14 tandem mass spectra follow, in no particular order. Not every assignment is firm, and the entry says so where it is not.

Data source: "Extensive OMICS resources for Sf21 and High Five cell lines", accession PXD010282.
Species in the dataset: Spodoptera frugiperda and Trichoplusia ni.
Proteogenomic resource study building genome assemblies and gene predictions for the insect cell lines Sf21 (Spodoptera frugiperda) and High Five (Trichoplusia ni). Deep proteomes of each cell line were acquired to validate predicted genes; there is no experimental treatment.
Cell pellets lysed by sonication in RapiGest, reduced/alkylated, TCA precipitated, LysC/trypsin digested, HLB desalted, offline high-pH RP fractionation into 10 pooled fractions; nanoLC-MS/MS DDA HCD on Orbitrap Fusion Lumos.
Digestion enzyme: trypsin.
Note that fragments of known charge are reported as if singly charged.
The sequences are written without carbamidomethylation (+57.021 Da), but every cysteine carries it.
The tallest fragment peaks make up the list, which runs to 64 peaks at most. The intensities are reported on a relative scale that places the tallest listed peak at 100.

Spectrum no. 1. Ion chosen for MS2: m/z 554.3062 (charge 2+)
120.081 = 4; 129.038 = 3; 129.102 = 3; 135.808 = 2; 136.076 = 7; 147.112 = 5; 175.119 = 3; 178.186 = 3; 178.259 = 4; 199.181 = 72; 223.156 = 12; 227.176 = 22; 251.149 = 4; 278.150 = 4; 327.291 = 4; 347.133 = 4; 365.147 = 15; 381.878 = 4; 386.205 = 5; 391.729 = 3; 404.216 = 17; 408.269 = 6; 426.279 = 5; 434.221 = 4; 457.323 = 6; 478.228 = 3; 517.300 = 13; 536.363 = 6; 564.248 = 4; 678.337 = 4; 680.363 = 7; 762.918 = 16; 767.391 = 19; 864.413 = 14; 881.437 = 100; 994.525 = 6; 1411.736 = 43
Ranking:
1. LINSYIQEK: 99%
Marked peaks:
* 129.102 = y1-18
* 136.076 = Y immonium
* 147.112 = y1
* 199.181 = a2
* 227.176 = b2
* 347.133 = int(NSY-18)
* 365.147 = int(NSY)
* 386.205 = y3-18
* 404.216 = y3
* 478.228 = int(INSY)
* 517.300 = y4
* 680.363 = y5
* 767.391 = y6
* 864.413 = y7-17
* 881.437 = y7
* 994.525 = y8

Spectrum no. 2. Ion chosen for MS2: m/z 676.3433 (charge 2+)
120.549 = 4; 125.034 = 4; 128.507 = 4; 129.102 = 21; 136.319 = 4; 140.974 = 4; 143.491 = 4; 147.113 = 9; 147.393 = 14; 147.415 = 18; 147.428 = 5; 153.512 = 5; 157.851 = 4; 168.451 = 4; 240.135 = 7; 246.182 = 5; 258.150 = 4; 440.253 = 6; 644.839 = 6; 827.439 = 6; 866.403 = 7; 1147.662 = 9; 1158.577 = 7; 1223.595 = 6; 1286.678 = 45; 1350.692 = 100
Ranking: no peptide assigned

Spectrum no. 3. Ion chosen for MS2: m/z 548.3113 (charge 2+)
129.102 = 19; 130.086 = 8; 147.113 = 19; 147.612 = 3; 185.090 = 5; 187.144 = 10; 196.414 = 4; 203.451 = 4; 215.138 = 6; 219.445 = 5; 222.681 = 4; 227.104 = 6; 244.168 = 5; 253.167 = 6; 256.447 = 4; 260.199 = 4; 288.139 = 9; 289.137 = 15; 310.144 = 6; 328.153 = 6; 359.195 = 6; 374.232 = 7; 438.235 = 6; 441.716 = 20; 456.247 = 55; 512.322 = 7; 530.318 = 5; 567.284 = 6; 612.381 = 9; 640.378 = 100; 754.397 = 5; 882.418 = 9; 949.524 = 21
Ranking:
1. LRELQPPDK: 85%
Marked peaks:
* 129.102 = y1-18
* 130.086 = y1-17
* 147.113 = y1
* 253.167 = b2-17
* 359.195 = y3
* 438.235 = y4-18
* 456.247 = y4
* 512.322 = b4
* 567.284 = y5-17
* 612.381 = a5
* 640.378 = b5
* 949.524 = b8

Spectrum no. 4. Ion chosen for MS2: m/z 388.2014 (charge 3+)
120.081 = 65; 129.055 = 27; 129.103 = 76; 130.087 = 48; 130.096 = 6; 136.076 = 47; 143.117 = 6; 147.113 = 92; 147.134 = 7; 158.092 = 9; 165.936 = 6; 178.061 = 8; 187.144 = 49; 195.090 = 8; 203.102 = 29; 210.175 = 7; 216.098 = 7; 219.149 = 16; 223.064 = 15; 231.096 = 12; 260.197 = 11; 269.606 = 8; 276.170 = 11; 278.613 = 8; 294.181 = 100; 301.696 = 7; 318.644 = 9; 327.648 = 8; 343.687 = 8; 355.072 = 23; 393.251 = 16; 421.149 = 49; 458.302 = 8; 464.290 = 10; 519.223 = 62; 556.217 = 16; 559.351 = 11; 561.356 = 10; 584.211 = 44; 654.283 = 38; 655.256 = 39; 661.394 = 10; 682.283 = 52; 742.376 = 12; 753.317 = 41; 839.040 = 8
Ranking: unknown

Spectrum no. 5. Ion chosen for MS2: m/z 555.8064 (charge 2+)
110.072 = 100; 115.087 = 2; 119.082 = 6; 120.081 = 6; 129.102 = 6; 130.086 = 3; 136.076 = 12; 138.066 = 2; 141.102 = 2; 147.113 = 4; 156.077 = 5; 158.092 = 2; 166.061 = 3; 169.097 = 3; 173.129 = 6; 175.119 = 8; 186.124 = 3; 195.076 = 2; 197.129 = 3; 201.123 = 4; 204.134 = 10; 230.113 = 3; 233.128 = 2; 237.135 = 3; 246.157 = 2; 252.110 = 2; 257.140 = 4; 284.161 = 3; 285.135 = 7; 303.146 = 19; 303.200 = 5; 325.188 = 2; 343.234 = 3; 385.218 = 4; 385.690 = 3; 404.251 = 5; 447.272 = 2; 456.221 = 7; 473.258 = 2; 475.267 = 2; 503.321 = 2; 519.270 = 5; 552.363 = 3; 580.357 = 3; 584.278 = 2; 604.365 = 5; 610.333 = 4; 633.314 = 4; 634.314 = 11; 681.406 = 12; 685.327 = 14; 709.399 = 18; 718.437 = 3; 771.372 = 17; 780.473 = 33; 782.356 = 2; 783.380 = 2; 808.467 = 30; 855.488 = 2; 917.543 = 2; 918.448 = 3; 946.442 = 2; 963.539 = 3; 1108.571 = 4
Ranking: no reliable match

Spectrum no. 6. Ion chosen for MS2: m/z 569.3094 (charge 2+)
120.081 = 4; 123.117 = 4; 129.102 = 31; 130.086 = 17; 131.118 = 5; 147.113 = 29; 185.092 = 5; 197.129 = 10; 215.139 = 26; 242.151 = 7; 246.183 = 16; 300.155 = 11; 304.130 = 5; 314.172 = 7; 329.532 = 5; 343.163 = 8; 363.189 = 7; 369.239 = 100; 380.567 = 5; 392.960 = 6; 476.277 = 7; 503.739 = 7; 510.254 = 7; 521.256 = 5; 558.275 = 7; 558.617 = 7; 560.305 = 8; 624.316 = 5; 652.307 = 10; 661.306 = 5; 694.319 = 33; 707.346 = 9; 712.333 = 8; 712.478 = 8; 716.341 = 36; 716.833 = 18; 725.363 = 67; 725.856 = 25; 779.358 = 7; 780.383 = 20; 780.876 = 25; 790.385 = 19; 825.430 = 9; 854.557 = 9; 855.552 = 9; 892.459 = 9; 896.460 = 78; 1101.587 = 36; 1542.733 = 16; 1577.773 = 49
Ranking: unassigned

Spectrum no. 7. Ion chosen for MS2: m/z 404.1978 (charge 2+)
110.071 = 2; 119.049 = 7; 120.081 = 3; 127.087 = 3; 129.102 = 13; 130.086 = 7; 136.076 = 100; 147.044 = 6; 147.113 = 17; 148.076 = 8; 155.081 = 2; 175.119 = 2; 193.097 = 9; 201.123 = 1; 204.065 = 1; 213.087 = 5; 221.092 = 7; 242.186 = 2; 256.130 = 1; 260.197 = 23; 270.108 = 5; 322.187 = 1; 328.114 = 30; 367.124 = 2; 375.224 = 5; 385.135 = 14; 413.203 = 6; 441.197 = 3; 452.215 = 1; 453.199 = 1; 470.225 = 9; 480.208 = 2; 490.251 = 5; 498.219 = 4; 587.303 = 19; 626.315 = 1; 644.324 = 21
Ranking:
1. YGPDDIK: 95%
Marked peaks:
* 127.087 = int(GP-28)
* 129.102 = y1-18
* 130.086 = y1-17
* 136.076 = Y immonium
* 147.113 = y1
* 155.081 = int(GP)
* 193.097 = a2
* 213.087 = int(PD)
* 221.092 = b2
* 242.186 = y2-18
* 260.197 = y2
* 270.108 = int(GPD)
* 328.114 = int(PDD)
* 375.224 = y3
* 385.135 = int(GPDD)
* 441.197 = int(PDDI)
* 490.251 = y4
* 587.303 = y5
* 626.315 = y6-18
* 644.324 = y6

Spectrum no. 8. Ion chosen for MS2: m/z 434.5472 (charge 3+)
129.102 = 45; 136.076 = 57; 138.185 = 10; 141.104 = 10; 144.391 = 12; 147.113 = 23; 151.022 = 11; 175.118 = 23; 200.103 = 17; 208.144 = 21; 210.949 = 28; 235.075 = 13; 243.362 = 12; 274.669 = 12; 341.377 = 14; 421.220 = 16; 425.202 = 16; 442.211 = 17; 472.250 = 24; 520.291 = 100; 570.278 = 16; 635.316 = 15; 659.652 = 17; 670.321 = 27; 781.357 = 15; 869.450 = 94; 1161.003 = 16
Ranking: unassigned

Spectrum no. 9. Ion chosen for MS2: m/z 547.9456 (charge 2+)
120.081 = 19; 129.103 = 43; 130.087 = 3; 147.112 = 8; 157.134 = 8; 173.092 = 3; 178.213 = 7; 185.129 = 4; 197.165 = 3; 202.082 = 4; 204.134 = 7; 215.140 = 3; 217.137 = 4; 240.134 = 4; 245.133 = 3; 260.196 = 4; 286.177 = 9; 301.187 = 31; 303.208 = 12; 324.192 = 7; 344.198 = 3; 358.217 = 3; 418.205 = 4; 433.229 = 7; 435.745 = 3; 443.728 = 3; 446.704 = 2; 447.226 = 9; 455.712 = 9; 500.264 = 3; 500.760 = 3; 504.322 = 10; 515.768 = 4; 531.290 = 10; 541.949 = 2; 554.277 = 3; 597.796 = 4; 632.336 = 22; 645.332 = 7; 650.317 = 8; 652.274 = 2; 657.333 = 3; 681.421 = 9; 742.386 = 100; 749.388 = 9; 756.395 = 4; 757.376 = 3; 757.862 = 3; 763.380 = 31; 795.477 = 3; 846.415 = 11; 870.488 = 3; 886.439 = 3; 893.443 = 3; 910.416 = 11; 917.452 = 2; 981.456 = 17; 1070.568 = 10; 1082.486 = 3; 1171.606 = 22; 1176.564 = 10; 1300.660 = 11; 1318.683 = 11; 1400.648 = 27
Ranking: unknown

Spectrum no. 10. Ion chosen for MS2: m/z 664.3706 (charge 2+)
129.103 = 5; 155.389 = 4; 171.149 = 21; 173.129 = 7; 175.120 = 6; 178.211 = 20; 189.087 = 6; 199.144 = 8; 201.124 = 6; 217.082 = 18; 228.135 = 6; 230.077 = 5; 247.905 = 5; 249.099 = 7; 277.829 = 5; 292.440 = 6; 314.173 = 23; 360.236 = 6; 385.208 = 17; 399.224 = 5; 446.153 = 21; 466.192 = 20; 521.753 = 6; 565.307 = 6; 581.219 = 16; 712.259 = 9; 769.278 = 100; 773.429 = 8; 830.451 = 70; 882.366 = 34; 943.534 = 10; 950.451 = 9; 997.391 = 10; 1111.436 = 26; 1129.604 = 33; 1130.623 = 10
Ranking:
1. LEAALGAGASLAQR: 90%
Marked peaks:
* 175.120 = y1
* 314.173 = b3
* 385.208 = b4
* 773.429 = y8
* 830.451 = y9
* 943.534 = y10

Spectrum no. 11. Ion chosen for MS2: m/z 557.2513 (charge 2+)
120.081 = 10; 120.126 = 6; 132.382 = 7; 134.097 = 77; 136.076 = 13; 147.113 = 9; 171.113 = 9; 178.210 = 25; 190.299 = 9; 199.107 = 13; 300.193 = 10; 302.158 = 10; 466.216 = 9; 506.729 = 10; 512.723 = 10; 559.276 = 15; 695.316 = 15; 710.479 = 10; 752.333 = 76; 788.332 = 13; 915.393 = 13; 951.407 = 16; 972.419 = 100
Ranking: no confident match

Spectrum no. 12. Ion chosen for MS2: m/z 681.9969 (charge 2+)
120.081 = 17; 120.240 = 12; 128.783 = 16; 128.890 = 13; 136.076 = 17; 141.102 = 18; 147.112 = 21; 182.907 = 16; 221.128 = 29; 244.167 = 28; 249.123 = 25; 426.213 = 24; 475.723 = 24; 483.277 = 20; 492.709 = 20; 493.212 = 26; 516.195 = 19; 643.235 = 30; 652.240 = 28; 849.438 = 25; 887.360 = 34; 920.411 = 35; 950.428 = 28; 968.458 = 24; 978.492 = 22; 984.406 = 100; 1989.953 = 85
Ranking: unknown

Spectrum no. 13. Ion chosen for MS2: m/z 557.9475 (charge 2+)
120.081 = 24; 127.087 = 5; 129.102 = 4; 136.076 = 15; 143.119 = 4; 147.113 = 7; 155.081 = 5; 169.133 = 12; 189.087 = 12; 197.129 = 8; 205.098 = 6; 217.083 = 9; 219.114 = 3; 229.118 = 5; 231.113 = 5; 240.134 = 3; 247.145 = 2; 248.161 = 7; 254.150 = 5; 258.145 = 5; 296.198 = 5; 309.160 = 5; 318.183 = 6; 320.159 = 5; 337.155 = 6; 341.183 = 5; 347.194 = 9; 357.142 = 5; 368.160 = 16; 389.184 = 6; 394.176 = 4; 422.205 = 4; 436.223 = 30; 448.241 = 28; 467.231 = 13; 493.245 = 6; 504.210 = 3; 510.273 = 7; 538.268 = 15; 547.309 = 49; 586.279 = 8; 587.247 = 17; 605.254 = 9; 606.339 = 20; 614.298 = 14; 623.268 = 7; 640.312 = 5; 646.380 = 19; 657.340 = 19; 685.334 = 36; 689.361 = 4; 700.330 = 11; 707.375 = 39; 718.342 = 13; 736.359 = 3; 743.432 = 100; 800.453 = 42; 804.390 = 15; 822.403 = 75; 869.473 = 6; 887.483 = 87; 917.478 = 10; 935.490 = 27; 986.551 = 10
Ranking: no reliable match

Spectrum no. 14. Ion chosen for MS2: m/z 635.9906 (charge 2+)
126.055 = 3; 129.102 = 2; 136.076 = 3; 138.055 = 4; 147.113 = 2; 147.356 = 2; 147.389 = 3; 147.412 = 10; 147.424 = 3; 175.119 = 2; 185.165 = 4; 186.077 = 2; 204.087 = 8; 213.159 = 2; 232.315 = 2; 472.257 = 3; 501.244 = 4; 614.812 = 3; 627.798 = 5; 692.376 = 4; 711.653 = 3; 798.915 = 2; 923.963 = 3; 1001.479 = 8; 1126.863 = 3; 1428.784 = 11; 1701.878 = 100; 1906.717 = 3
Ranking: unassigned